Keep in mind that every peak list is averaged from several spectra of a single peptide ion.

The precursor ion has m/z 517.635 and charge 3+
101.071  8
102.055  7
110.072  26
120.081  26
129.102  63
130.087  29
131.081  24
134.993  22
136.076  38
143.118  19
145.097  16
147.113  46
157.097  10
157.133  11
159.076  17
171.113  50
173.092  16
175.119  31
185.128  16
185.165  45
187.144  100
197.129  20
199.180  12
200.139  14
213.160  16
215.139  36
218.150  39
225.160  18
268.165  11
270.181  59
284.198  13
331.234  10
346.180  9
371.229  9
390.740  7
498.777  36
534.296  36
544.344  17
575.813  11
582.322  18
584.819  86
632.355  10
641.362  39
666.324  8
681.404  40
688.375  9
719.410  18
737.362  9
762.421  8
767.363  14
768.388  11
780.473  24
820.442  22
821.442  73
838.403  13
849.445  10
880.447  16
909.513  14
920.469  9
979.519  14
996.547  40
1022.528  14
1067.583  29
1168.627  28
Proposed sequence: LGVITASEVHNVIAK (confident, 99%)
Calculated monoisotopic mass: 1549.8828 Da
Explained intensity: 74%
Cleavages seen: 13 of 14
Order not fixed by the main ion series: N11-V12
Identified fragments: {"102.055": "imm. E", "110.072": "imm. H", "129.102": "y1-H2O", "130.087": "y1-NH3", "131.081": "int AS-CO", "143.118": "a2", "145.097": "int TA-CO", "147.113": "y1", "157.097": "int GV", "157.133": "int IA-CO", "159.076": "int AS", "171.113": "b2", "173.092": "int TA", "185.128": "int IA", "185.165": "int VI-CO", "187.144": "int IT-CO", "197.129": "int IT-H2O", "200.139": "y2-H2O", "213.160": "int VI", "215.139": "int IT", "218.150": "y2", "270.181": "b3", "284.198": "int VIA", "331.234": "y3", "371.229": "int GVIT", "390.740": "y7^2", "498.777": "y9^2", "534.296": "y10^2", "544.344": "y5", "575.813": "y11-H2O^2", "584.819": "y11^2", "632.355": "y12-H2O^2", "641.362": "y12^2", "681.404": "y6", "719.410": "y14^2", "780.473": "y7", "909.513": "y8", "979.519": "y9-NH3", "996.547": "y9", "1067.583": "y10", "1168.627": "y11"}

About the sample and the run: Taxonomy: Escherichia coli. Fragmentation used: HCD.